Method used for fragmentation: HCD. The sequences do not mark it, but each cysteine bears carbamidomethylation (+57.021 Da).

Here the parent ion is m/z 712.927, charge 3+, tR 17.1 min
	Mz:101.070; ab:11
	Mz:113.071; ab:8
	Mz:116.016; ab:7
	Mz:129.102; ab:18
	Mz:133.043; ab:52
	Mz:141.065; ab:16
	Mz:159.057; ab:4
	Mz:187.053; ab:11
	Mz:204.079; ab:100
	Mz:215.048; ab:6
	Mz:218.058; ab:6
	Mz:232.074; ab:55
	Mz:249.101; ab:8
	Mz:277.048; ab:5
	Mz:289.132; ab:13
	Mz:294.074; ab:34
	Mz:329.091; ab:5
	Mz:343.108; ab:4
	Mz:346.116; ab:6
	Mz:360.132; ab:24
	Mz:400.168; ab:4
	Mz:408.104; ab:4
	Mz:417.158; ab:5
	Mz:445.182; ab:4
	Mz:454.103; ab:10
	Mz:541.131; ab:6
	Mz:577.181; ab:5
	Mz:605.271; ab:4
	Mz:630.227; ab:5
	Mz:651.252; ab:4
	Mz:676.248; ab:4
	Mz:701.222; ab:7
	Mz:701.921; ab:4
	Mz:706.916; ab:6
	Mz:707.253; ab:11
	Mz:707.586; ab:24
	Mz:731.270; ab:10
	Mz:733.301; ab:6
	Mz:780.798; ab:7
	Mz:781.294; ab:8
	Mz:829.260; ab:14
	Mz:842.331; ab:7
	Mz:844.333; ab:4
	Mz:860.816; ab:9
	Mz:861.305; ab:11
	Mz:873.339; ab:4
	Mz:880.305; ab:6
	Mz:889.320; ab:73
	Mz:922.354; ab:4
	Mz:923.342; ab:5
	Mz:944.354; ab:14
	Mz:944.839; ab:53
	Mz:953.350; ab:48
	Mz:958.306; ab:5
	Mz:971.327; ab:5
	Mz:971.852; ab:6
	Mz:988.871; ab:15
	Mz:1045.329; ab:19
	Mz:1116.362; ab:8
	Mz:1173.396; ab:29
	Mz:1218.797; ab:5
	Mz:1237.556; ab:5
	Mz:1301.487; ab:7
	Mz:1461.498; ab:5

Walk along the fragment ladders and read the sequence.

The precursor ion (m/z 712.927, charge 3+) has a neutral mass of 2135.759 Da.

y series from the C-terminal end, starting value H2O + H+ (19.018):
y2 294.074: +275.056 = a gap (could be C(+57.02) + D, in either order)
y3 454.103: +160.029 = C(+57.02)
y4 541.131: +87.028 = S
y6 829.260: +288.129 = a gap (could be C(+57.02) + K, in either order)
y7 958.306: +129.046 = E
y8 1045.329: +87.023 = S
y9 1116.362: +71.033 = A
y10 1173.396: +57.034 = G
y11 1301.487: +128.091 = K
y12 1461.498: +160.011 = C(+57.02)
Remaining mass between the last y ion and MH+: 675.27 = an unassigned stretch

b series, read from the N-terminus, beginning at a proton (1.007):
b2 232.074: +231.067 = a gap (could be A + C(+57.02), in either order)
b3 360.132: +128.058 = Q
b4 417.158: +57.026 = G
b5 577.181: +160.023 = C(+57.02)
b6 676.248: +99.067 = V

The steps fix (231.067 Da)QGCVCKGASE(288.129 Da)SC(275.056 Da), where a mass stands for residues that they leave open.

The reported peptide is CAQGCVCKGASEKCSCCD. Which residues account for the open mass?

Gap 231.067 -> C(+57.02)A (231.068)
Gap 288.129 -> KC(+57.02) (288.126)
Gap 275.056 -> C(+57.02)D (275.058)
Its calculated mass is 2135.762 Da, and the precursor gives 2135.759.

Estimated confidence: confident, 99%
Fragment annotation:
* 204.08 = a2
* 889.32 = y15++
* 232.07 = b2
* 944.84 = y16-NH3++
* 133.04 = a1
* 953.35 = y16++
* 294.07 = y2
* 1173.40 = y10
* 360.13 = b3
* 707.59 = precursor-NH3+++ isotope
* 1045.33 = y8
* 988.87 = y17++
* 829.26 = y6
* 944.35 = y16-H2O++
* 289.13 = int CK
* 707.25 = precursor-NH3+++
* 101.07 = immonium Q
* 454.10 = y3
* 731.27 = y12++
* 860.82 = y14++
* 781.29 = y13++ isotope
* 1116.36 = y9
* 780.80 = y13++
* 1301.49 = y11
* 842.33 = b15++
* 706.92 = precursor-H2O+++
* 346.12 = int QGC
* 541.13 = y4
* 880.31 = y15-H2O++
* 218.06 = int GC
* 417.16 = b4
* 1461.50 = y12
* 577.18 = b5
* 958.31 = y7
* 922.35 = b16++
* 651.25 = y11++
* 676.25 = b6
* 445.18 = int QGCV
* 343.11 = b3-NH3